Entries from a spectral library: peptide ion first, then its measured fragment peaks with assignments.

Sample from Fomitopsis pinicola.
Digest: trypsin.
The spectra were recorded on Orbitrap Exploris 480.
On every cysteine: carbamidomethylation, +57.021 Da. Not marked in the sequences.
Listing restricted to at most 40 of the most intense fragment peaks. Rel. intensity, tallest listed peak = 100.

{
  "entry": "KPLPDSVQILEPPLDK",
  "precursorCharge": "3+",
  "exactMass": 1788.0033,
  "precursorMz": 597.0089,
  "data": {"226.550": 100, "569.330": [41, "y(5)+"], "865.479": [15, "b(8)+"], "136.076": 14, "120.081": 14, "129.103": [12, "y(1)-H2O+"], "776.430": 10, "811.450": [9, "y(7)+"], "737.420": [9, "b(7)+"], "588.795": 9, "978.555": [7, "b(9)+"], "638.349": [7, "b(6)+"], "472.279": [6, "y(4)+"], "588.298": 6, "147.113": [5, "y(1)+"], "812.465": 5, "680.363": [5, "y(6)-H2O+"], "441.233": 5, "357.065": 5, "339.241": [5, "b(3)+"], "539.790": 4, "199.180": 4, "185.129": 4, "423.226": [4, "int PLPD"], "326.170": [4, "int LPD"], "698.384": [4, "y(6)+"], "159.112": 4, "699.376": [4, "b(13)-NH3++"], "669.908": 4, "810.383": 4, "187.144": 4, "315.673": 4, "576.242": 3, "620.345": [3, "b(6)-H2O+"], "183.149": 3, "209.091": 3, "483.480": 3, "141.103": 3, "551.322": [3, "b(5)+"], "492.539": 3}
}
Match probability: 0.99